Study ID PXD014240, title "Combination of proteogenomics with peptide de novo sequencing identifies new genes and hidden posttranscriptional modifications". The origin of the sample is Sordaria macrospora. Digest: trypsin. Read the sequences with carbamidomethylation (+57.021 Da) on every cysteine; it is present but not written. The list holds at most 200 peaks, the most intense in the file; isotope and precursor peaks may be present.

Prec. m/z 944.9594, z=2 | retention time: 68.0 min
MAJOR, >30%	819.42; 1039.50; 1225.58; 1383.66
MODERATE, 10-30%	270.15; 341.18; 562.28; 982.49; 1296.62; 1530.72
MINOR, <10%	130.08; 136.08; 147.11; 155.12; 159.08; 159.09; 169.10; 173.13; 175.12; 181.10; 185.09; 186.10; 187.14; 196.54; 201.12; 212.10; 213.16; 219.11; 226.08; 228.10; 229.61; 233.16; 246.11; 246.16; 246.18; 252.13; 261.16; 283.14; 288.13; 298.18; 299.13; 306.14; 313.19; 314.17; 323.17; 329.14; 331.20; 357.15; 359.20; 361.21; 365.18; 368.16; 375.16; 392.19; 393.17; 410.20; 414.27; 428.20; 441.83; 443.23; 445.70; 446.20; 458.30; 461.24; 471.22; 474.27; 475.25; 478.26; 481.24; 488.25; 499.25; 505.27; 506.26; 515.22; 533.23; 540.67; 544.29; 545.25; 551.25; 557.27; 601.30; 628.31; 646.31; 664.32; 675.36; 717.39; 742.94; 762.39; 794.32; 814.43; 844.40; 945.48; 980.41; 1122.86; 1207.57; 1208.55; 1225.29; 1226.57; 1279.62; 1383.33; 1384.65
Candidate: LSSAFSAWGYGSLSNDVK - 99%
Mods: none
Theoretical neutral mass: 1887.9003 Da
Precursor mass error: +2.1 ppm
Share of listed intensity explained: 74%
Backbone bonds with an ion: 15 of 17
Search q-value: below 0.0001
Source protein: DUF1749-domain-containing protein (SMACR_12611, A0A8S8ZPE4)
Taxon: Sordaria macrospora
Peaks accounted for: 1039.50 (y10) | 1225.58 (y11) | 1383.66 (y13) | 819.42 (y8) | 1296.62 (y12) | 982.49 (y9) | 562.28 (y5) | 1530.72 (y14) | 341.18 (b4-18) | 270.15 (b3-18) | 147.11 (y1) | 762.39 (y7) | 246.18 (y2) | 136.08 (imm. Y) | 475.25 (y4) | 201.12 (b2) | 675.36 (y6) | 159.09 (imm. W) | 393.17 (int(SSAF)) | 130.08 (y1-17) | 246.11 (int(SSA)) | 1208.55 (y11-17) | 1226.57 (y11 isotope) | 228.10 (int(SSA-18)) | 646.31 (b7-18) | 173.13 (a2) | 478.26 (a5) | 306.14 (int(SAF)) | 1279.62 (y12-17) | 664.32 (b7) | 359.20 (b4) | 1207.57 (y11-18) | 488.25 (b5-18) | 361.21 (y3) | 159.08 (int(SA)) | 545.25 (y5-17) | 219.11 (int(AF)) | 506.26 (b5) | 331.20 (a4) | 329.14 (int(NDV))